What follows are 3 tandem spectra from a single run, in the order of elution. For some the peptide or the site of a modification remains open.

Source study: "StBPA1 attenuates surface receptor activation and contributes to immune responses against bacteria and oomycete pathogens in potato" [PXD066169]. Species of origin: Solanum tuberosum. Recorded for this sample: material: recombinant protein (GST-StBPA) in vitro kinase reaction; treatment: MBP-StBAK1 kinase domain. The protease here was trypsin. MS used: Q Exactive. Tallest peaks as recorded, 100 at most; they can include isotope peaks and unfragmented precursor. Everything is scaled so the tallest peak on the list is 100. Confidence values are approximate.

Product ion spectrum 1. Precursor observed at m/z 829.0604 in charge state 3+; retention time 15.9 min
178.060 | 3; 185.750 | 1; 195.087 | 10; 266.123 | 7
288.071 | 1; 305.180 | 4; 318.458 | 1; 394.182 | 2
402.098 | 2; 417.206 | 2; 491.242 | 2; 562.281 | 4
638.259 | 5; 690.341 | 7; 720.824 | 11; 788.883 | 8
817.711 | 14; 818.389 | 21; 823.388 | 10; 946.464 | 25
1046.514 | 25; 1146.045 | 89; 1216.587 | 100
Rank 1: GHAQENTATSSK[+57.0215]GNVQQQAADSAK, probability 35%; else GHAQE[+57.0215]NTATSSKGNVQQQAADSAK, probability 5%
The peaks do not settle the modification site.
Peak annotations for the leading candidate:
| m/z | ion |
|---|---|
| 195.087 | b2 |
| 266.123 | b3 |
| 305.180 | y3 |
| 394.182 | b4 |
| 417.206 | int(SSK[+57.0215]G) |
| 491.242 | y5 |
| 562.281 | y6 |
| 690.341 | y7 |
| 720.824 | b14(2+) |
| 818.389 | y8 |
| 823.388 | prec-NH3(3+) |
| 946.464 | y9 |
| 1046.514 | y20(2+) |
| 1146.045 | y22(2+) |
| 1216.587 | y12 |

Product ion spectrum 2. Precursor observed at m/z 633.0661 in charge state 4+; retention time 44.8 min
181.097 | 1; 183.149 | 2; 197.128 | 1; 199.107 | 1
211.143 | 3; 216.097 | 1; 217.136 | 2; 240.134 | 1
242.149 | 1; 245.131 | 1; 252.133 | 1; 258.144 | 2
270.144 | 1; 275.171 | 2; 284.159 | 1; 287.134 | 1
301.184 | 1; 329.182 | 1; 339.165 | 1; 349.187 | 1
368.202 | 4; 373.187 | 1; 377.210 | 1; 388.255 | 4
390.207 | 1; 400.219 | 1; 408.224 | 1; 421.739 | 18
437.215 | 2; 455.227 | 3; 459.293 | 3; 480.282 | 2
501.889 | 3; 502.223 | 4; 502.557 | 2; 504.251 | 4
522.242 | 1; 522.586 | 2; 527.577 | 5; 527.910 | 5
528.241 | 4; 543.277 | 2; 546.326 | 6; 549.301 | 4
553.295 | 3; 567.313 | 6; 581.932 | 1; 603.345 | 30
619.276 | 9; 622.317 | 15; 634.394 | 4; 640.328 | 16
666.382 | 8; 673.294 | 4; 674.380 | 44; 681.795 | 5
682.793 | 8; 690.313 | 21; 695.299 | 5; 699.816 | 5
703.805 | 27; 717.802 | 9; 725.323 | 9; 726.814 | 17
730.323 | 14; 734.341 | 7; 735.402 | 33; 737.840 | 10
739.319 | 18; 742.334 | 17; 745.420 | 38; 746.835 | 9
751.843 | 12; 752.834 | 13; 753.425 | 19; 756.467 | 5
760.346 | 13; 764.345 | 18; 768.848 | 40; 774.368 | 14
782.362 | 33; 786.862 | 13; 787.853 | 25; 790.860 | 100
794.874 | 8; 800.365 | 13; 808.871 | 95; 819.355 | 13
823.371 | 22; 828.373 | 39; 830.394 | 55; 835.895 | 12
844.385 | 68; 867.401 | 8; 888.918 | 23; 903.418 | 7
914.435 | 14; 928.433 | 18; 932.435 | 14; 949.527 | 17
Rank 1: LPPTASVSPVPTESTNAPAAGSAIQK + a calcium ion in place of two protons (+37.947 Da) (site open), probability 90%
Peak annotations:
| m/z | ion |
|---|---|
| 183.149 | a2 |
| 211.143 | b2 |
| 216.097 | int(AGS) |
| 240.134 | int(APA) |
| 252.133 | int(PTA-H2O) |
| 258.144 | y2-NH3 |
| 270.144 | int(PTA) |
| 275.171 | y2 |
| 284.159 | int(VSP) |
| 287.134 | int(TNA) |
| 329.182 | y7-NH3(2+) |
| 388.255 | y3 |
| 400.219 | int(SAIQ) |
| 421.739 | y9(2+) |
| 455.227 | int(PAAGSA) |
| 459.293 | y4 |
| 480.282 | b5 |
| 543.277 | int(PTASVS) |
| 546.326 | y5 |
| 549.301 | b6-H2O |
| 553.295 | int(PPTASV) |
| 567.313 | b6 |
| 603.345 | y6 |
| 666.382 | b7 |
| 674.380 | y7 |
| 735.402 | b8-H2O |
| 742.334 | y15(2+) |
| 745.420 | y8 |
| 790.860 | y16(2+) |
| 888.918 | y18(2+) |
| 932.435 | y19(2+) |
| 949.527 | b10 |

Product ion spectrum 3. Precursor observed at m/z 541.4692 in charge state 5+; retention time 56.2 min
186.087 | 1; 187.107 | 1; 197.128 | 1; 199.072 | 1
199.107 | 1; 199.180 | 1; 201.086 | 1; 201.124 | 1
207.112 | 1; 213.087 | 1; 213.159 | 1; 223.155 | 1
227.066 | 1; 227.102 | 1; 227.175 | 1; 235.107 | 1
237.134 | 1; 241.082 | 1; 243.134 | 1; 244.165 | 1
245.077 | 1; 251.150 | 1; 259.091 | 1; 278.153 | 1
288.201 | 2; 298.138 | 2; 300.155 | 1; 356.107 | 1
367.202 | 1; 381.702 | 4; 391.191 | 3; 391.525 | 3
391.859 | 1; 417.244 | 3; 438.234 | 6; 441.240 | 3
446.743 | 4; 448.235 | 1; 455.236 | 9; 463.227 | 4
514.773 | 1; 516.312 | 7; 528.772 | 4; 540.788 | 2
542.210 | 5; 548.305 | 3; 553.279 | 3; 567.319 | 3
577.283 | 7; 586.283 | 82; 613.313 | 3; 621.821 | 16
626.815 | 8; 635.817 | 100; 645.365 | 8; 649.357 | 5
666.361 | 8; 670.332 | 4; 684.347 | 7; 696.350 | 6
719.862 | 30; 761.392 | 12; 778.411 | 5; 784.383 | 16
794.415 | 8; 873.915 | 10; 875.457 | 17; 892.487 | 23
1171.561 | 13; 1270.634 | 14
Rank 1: RKPQDHFFDVPAEEDPEVHLGQL, probability 90%
Monoisotopic mass: 2702.3089 Da
Precursor mass error: +0.3 ppm
Peak annotations:
| m/z | ion |
|---|---|
| 186.087 | int(GQ) |
| 197.128 | int(VP) |
| 199.107 | int(PE-CO) |
| 201.086 | int(AE) |
| 213.087 | int(DP) |
| 223.155 | int(HL-CO) |
| 227.066 | int(ED-H2O) |
| 227.102 | int(PE) |
| 237.134 | int(VH) |
| 241.082 | int(EE-H2O) |
| 243.134 | y2-NH3 |
| 245.077 | int(ED) |
| 251.150 | int(HL) |
| 259.091 | int(EE) |
| 298.138 | int(PAE) |
| 300.155 | y3-NH3 |
| 381.702 | b6(2+) |
| 391.191 | b9(3+) |
| 391.525 | b9(3+) iso1 |
| 391.859 | b9(3+) iso2 |
| 438.234 | y8-NH3(2+) |
| 446.743 | y8(2+) |
| 455.236 | b7(2+) |
| 463.227 | int(PEVH) |
| 528.772 | b8(2+) |
| 542.210 | int(PAEED) |
| 567.319 | y5 |
| 577.283 | b9-H2O(2+) |
| 586.283 | b9(2+) |
| 626.815 | b10-H2O(2+) |
| 635.817 | b10(2+) |
| 684.347 | b11(2+) |
| 719.862 | b12(2+) |
| 778.411 | y7-NH3 |
| 784.383 | b13(2+) |
| 875.457 | y8-NH3 |
| 892.487 | y8 |
| 1171.561 | b9 |
| 1270.634 | b10 |